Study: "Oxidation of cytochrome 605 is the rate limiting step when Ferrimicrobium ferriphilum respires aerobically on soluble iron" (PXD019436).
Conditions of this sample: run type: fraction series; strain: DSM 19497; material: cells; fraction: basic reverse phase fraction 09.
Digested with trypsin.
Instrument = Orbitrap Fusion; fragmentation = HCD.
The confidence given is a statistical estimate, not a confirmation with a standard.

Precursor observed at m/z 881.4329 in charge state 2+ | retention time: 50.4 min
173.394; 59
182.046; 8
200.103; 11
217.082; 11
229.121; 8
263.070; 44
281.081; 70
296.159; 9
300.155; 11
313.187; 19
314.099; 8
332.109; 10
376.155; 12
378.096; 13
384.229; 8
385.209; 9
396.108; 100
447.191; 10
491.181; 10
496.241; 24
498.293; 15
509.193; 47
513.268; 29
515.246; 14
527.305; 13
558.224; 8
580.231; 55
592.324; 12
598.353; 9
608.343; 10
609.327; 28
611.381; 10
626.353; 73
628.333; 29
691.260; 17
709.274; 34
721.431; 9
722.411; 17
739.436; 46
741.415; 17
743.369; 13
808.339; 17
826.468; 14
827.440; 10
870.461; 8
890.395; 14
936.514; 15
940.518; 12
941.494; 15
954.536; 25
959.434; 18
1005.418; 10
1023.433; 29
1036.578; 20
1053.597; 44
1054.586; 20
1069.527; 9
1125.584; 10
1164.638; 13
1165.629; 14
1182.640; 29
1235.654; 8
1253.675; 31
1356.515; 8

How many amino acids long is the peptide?
Length: 16 residues.

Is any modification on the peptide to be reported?
Yes, as follows: oxidation on M15.

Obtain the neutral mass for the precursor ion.
1760.851 Da, calculated as (m/z − 1.00728) × 2.

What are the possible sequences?
#1 QALAEIISQVEALDM(+15.99)D [confident, 99%]

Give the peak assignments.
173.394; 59 none
182.046; 8 none
200.103; 11 b2
217.082; 11 y2-CH4SO
229.121; 8 internal-VE
263.070; 44 y2-H2O
281.081; 70 y2
296.159; 9 b3-NH3
300.155; 11 internal-VEA
313.187; 19 b3
314.099; 8 none
332.109; 10 y3-CH4SO
376.155; 12 internal-LDM(+15.99)
378.096; 13 y3-H2O
384.229; 8 b4
385.209; 9 internal-ALAE
396.108; 100 y3
447.191; 10 internal-ALDM(+15.99)
491.181; 10 y4-H2O
496.241; 24 b5-NH3
498.293; 15 none
509.193; 47 y4
513.268; 29 b5
515.246; 14 none
527.305; 13 none
558.224; 8 none
580.231; 55 y5
592.324; 12 none
598.353; 9 a6
608.343; 10 b6-H2O
609.327; 28 b6-NH3
611.381; 10 none
626.353; 73 b6
628.333; 29 none
691.260; 17 y6-H2O
709.274; 34 y6
721.431; 9 b7-H2O
722.411; 17 b7-NH3
739.436; 46 b7
741.415; 17 none
743.369; 13 none
808.339; 17 y7
826.468; 14 b8
827.440; 10 none
870.461; 8 none
890.395; 14 none
936.514; 15 b9-H2O
940.518; 12 none
941.494; 15 none
954.536; 25 b9
959.434; 18 y9-CH4SO
1005.418; 10 y9-H2O
1023.433; 29 y9
1036.578; 20 b10-NH3
1053.597; 44 b10
1054.586; 20 none
1069.527; 9 none
1125.584; 10 none
1164.638; 13 b11-H2O
1165.629; 14 none
1182.640; 29 b11
1235.654; 8 none
1253.675; 31 b12
1356.515; 8 none